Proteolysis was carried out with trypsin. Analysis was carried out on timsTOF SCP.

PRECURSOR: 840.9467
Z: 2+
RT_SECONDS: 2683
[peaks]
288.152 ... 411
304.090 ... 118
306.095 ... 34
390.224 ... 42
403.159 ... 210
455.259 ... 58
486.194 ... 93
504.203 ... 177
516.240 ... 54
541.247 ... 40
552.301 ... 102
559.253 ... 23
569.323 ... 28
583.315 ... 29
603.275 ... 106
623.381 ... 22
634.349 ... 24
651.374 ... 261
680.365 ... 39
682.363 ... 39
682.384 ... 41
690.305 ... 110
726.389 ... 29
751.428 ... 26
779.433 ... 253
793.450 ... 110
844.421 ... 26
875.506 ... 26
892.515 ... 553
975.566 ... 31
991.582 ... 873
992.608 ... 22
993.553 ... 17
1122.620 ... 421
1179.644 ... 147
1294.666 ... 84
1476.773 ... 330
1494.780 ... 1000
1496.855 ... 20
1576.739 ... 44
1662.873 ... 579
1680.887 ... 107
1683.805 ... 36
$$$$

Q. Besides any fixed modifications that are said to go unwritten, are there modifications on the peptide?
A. No, none.

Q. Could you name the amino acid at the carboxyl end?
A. The residue is alanine (A).

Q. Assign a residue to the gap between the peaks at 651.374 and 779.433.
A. The gap amounts to 128.059; the matching residue is glutamine (Q) at residue mass 128.059.

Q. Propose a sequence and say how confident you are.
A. VPLGANVQIVMGDVTPA (99%)

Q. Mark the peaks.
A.
288.15 y3
304.09 internal MGD
403.16 internal VMGD
455.26 internal NVQI
623.38 a7
634.35 b7-NH3
651.37 b7
690.31 y7
779.43 b8
892.52 b9
991.58 b10
1122.62 b11
1179.64 b12
1294.67 b13
1476.77 b15-H2O
1494.78 b15
1680.89 parent

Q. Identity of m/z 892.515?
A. That peak, m/z 892.515, is b9: the first 9 residues (VPLGANVQI), charge 1+.

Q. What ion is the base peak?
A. Peak m/z 1494.780 -> b15: the first 15 residues (VPLGANVQIVMGDVT), charge 1+.